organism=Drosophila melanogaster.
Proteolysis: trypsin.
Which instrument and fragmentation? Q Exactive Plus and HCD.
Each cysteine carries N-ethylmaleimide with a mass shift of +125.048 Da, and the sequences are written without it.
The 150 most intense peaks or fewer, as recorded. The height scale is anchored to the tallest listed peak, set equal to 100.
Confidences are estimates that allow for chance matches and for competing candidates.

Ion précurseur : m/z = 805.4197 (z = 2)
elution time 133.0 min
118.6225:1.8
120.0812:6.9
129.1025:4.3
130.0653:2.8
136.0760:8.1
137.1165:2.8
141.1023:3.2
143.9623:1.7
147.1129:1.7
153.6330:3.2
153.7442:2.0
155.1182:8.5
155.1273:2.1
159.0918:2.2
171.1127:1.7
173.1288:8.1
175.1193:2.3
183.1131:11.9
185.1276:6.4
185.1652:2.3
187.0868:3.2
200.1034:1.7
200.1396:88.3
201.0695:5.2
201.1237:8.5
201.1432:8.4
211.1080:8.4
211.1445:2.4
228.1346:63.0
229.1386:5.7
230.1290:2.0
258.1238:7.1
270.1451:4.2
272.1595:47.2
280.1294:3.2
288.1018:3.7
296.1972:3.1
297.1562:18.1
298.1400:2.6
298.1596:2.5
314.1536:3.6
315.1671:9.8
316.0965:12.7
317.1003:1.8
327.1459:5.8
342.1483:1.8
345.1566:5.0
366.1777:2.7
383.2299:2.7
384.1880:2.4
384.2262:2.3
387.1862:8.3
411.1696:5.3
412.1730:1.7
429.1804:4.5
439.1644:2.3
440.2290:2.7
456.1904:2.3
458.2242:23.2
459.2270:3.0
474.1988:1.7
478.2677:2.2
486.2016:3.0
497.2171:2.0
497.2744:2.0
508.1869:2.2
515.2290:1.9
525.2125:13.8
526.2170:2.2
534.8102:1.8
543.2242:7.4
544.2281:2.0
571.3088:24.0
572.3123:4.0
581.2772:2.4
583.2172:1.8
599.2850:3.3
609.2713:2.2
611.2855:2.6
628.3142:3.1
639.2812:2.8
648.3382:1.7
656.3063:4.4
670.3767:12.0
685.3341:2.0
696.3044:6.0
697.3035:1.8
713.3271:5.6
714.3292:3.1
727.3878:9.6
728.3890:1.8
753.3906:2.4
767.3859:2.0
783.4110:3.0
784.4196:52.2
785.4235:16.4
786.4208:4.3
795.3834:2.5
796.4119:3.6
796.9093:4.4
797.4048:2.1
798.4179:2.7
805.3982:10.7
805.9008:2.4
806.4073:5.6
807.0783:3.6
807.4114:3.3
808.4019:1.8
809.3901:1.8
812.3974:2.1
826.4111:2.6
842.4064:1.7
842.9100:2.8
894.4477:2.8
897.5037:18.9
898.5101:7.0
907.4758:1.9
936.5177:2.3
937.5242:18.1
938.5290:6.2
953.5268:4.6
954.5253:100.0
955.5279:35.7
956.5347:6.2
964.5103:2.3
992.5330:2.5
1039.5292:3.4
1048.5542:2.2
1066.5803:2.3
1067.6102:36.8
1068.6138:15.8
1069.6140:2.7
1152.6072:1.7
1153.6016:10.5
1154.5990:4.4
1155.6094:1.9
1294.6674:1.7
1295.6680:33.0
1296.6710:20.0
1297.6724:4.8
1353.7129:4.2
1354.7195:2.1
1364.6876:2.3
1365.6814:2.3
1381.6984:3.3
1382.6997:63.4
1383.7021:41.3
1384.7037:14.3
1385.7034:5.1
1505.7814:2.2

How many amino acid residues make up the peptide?
Length: 14 residues.

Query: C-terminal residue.
Arginine (R)

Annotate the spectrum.
171.1127 -> internal LG, 173.1288 -> internal LS-CO, 183.1131 -> internal LS-H2O, 185.1276 -> y1, 200.1396 -> a2, 201.1237 -> internal LS, 201.1432 -> a2 isotope, 211.1080 -> b2-NH3, 228.1346 -> b2, 229.1386 -> b2 isotope, 272.1595 -> y2, 288.1018 -> internal SC-CO, 297.1562 -> b3-H2O, 298.1400 -> b3-NH3, 298.1596 -> b3-H2O isotope, 314.1536 -> internal CL-CO, 315.1671 -> b3, 316.0965 -> internal SC, 317.1003 -> internal SC isotope, 342.1483 -> internal CL, 384.2262 -> internal GINV, 387.1862 -> y3, 411.1696 -> internal LSC-H2O, 412.1730 -> internal LSC-H2O isotope, 429.1804 -> internal LSC, 458.2242 -> y4, 459.2270 -> y4 isotope, 486.2016 -> internal SCLG, 515.2290 -> a4, 525.2125 -> b4-H2O, 526.2170 -> b4-H2O isotope, 543.2242 -> b4, 544.2281 -> b4 isotope, 571.3088 -> y5, 572.3123 -> y5 isotope, 628.3142 -> a5, 639.2812 -> b5-NH3, 648.3382 -> y11^2, 656.3063 -> b5, 670.3767 -> y6, 685.3341 -> a6, 696.3044 -> b6-NH3, 697.3035 -> b6-NH3 isotope, 713.3271 -> b6, 714.3292 -> b6 isotope, 767.3859 -> y7-NH3, 784.4196 -> y7, 785.4235 -> y7 isotope, 786.4208 -> y7 2nd isotope, 796.4119 -> parent-H2O^2, 796.9093 -> parent-NH3^2, 797.4048 -> parent-NH3^2 isotope, 798.4179 -> a7, 808.4019 -> b7-H2O, 809.3901 -> b7-NH3, 826.4111 -> b7, 897.5037 -> y8, 898.5101 -> y8 isotope, 936.5177 -> y9-H2O, 954.5253 -> y9, 955.5279 -> y9 isotope, 956.5347 -> y9 2nd isotope, 1039.5292 -> b9, 1067.6102 -> y10, 1068.6138 -> y10 isotope, 1069.6140 -> y10 2nd isotope, 1152.6072 -> b10, 1295.6680 -> y11, 1296.6710 -> y11 isotope, 1297.6724 -> y11 2nd isotope, 1364.6876 -> y12-H2O, 1365.6814 -> y12-H2O isotope, 1382.6997 -> y12, 1383.7021 -> y12 isotope, 1384.7037 -> y12 2nd isotope, 1385.7034 -> y12 3rd isotope

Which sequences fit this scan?
NLSCLGINVIADSR(+10)
ID confidence: very high, 99%
Alternative assignments: none found